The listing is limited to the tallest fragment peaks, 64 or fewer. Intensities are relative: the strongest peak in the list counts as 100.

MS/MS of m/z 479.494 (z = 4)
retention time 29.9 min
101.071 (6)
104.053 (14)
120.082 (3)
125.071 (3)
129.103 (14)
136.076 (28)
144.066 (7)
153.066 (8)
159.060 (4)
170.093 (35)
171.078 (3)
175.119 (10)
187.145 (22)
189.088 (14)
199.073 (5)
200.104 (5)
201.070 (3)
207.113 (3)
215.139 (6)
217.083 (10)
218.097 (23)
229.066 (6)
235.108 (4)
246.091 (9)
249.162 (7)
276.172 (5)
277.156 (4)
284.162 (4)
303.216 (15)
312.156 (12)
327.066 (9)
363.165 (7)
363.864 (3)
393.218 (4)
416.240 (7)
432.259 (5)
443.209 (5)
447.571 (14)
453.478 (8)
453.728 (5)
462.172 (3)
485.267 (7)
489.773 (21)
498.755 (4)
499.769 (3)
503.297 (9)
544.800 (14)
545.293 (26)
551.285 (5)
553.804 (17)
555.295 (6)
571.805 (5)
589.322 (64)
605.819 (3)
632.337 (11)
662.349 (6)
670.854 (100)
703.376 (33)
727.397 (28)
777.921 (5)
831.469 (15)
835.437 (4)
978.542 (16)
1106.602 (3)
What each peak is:
- y1 +R, 175.119
- y2 +K, 303.216
- y3 +E, 432.259
- y4 +A, 503.297
- y5 +E, 632.337
- y6 +A, 703.376
- y7 +K, 831.469
- y7 2+, 416.240
- y8 +F, 978.542
- y8 2+, 489.773
- y9 +Q, 1106.602
- y9 2+, 553.804
- y10 2+ +A, 589.322
- y10 3+, 393.218
- y11 2+ +Y, 670.854
- y11 3+, 447.571
- y12 2+ +L, 727.397
- y12 3+, 485.267
- y13 2+ +T, 777.921
- y14 2+ +D, 835.437
- b2 +NM, 246.091
- b4 +DT, 462.172
- y9-H2O 2+, 544.800
- y9-NH3 2+, 545.293
- b2-NH3, 229.066
- a2, 218.097
- internal-TL-CO, 187.145
- internal-DT-CO, 189.088
- internal-DT-H2O, 199.073
- internal-AQ, 200.104
- internal-YA-CO, 207.113
- internal-TL, 215.139
- internal-DT, 217.083
- internal-YA, 235.108
- internal-LY-CO, 249.162
- internal-FK, 276.172
- internal-LY, 277.156
- internal-YAQ, 363.165
- Q immonium, 101.071
- M immonium, 104.053
- F immonium, 120.082
- Y immonium, 136.076
Top hit: NMDTLYAQFKAEAEKR (confidence 0.99)
Chemical formula: C83H131N23O27S | Share of listed intensity explained: 80% | Bonds covered: 14 of 15 | Protein: Iron-sulfur cluster-binding protein (DVU_3033, Q726S3) | Residues: 64-79 | Organism: Nitratidesulfovibrio vulgaris | Neutral mass: 1913.947 Da

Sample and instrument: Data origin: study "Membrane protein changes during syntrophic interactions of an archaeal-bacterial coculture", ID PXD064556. The study's record names Nitratidesulfovibrio vulgaris str. Hildenborough and Methanococcus maripaludis S2. Sample conditions: material: whole cells; medium: CCMA medium, anaerobic, 37 °C; time: stationary phase. The digest was prepared with trypsin. Data were collected with HCD fragmentation on Orbitrap Exploris 480.